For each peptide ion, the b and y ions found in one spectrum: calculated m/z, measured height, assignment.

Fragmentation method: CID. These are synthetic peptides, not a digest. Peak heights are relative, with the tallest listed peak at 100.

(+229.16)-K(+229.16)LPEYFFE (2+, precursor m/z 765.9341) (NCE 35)
picco 295.129: 4 [y2+]
picco 442.197: 1 [y3+]
picco 463.807: 30 [b4++]
picco 545.339: 44 [b5++]
picco 587.428: 12 [b1+]
picco 605.261: 35 [y4+]
picco 618.873: 100 [b6++]
picco 692.407: 43 [b7++]
picco 700.512: 15 [b2+]
picco 734.303: 3 [y5+]
picco 831.356: 7 [y6+]
picco 926.608: 6 [b4+]
picco 944.440: 4 [y7+]
picco 1089.671: 7 [b5+]
picco 1236.739: 6 [b6+]

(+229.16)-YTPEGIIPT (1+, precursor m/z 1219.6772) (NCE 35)
picco 393.234: 3 [b1+]
picco 494.281: 11 [b2+]
picco 720.377: 10 [b4+]
picco 726.403: 5 [y7+]
picco 777.398: 38 [b5+]
picco 827.451: 3 [y8+]
picco 890.482: 100 [b6+]

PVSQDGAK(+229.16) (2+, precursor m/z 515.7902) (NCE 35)
picco 197.128: 20 [b2+]
picco 284.160: 12 [b3+]
picco 374.214: 3 [y5++]
picco 376.276: 56 [y1+]
picco 412.219: 17 [b4+]
picco 417.730: 41 [y6++]
picco 447.313: 20 [y2+]
picco 467.264: 10 [y7++]
picco 504.334: 100 [y3+]
picco 527.246: 38 [b5+]
picco 584.267: 3 [b6+]
picco 619.361: 51 [y4+]
picco 655.305: 10 [b7+]
picco 747.420: 15 [y5+]
picco 834.452: 84 [y6+]
picco 933.520: 3 [y7+]

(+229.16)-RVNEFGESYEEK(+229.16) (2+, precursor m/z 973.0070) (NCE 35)
picco 376.276: 43 [y1+]
picco 386.271: 13 [b1+]
picco 485.340: 5 [b2+]
picco 505.318: 47 [y2+]
picco 574.799: 2 [b8++]
picco 599.383: 20 [b3+]
picco 634.361: 16 [y3+]
picco 673.819: 2 [y9++]
picco 720.852: 6 [b10++]
picco 728.425: 45 [b4+]
picco 730.841: 2 [y10++]
picco 780.375: 3 [y11++]
picco 785.373: 23 [b11++]
picco 797.424: 19 [y4+]
picco 875.494: 19 [b5+]
picco 884.456: 100 [y5+]
picco 932.515: 13 [b6+]
picco 1013.499: 3 [y6+]
picco 1061.558: 75 [b7+]
picco 1070.520: 29 [y7+]
picco 1148.590: 7 [b8+]
picco 1217.589: 71 [y8+]
picco 1311.653: 8 [b9+]
picco 1346.631: 10 [y9+]
picco 1440.696: 52 [b10+]
picco 1460.674: 12 [y10+]
picco 1559.743: 30 [y11+]
picco 1569.738: 50 [b11+]

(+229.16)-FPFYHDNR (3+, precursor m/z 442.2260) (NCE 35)
picco 175.119: 4 [y1+]
picco 271.128: 34 [y4++]
picco 289.162: 64 [y2+]
picco 352.659: 10 [y5++]
picco 377.239: 25 [b1+]
picco 404.189: 30 [y3+]
picco 426.193: 2 [y6++]
picco 461.245: 11 [b5++]
picco 474.291: 6 [b2+]
picco 518.758: 100 [b6++]
picco 541.248: 48 [y4+]
picco 575.780: 10 [b7++]
picco 621.360: 49 [b3+]
picco 704.311: 10 [y5+]
picco 784.423: 29 [b4+]

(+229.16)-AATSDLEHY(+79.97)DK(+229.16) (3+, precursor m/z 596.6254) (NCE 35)
picco 301.207: 3 [b1+]
picco 367.670: 1 [y3++]
picco 372.244: 3 [b2+]
picco 376.276: 44 [y1+]
picco 436.199: 100 [y4++]
picco 473.292: 7 [b3+]
picco 491.303: 53 [y2+]
picco 500.721: 4 [y5++]
picco 527.772: 37 [b8++]
picco 557.263: 60 [y6++]
picco 560.324: 5 [b4+]
picco 614.776: 2 [y7++]
picco 649.287: 23 [b9++]
picco 658.292: 9 [y8++]
picco 675.351: 80 [b5+]
picco 706.800: 22 [b10++]
picco 708.816: 3 [y9++]
picco 734.332: 49 [y3+]
picco 744.334: 6 [y10++]
picco 788.435: 20 [b6+]
picco 871.391: 8 [y4+]
picco 917.478: 55 [b7+]
picco 1054.537: 2 [b8+]

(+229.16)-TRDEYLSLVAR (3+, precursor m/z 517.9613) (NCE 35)
picco 173.116: 4 [y3++]
picco 175.119: 25 [y1+]
picco 244.163: 11 [b2++]
picco 246.156: 6 [y2+]
picco 273.174: 10 [y5++]
picco 301.677: 61 [b3++]
picco 331.218: 3 [b1+]
picco 345.224: 14 [y3+]
picco 366.198: 55 [b4++]
picco 411.248: 2 [y7++]
picco 447.730: 20 [b5++]
picco 458.309: 21 [y4+]
picco 475.769: 4 [y8++]
picco 487.319: 7 [b2+]
picco 504.272: 30 [b6++]
picco 533.282: 3 [y9++]
picco 545.341: 65 [y5+]
picco 547.788: 19 [b7++]
picco 602.346: 4 [b3+]
picco 604.330: 82 [b8++]
picco 611.333: 4 [y10++]
picco 653.864: 100 [b9++]
picco 658.425: 24 [y6+]
picco 689.382: 35 [b10++]
picco 821.488: 32 [y7+]
picco 894.452: 4 [b5+]
picco 950.531: 18 [y8+]
picco 1007.536: 2 [b6+]
picco 1065.557: 2 [y9+]
picco 1094.568: 2 [b7+]
picco 1207.652: 3 [b8+]

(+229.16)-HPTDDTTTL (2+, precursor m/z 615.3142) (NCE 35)
picco 233.150: 16 [y2+]
picco 334.197: 5 [y3+]
picco 340.682: 5 [b4++]
picco 367.229: 25 [b1+]
picco 398.195: 14 [b5++]
picco 435.245: 2 [y4+]
picco 448.719: 27 [b6++]
picco 464.282: 5 [b2+]
picco 499.243: 45 [b7++]
picco 549.767: 100 [b8++]
picco 550.272: 50 [y5+]
picco 565.330: 14 [b3+]
picco 680.357: 11 [b4+]
picco 795.383: 16 [b5+]
picco 863.399: 20 [y8+]
picco 896.431: 25 [b6+]
picco 997.479: 39 [b7+]
picco 1098.526: 2 [b8+]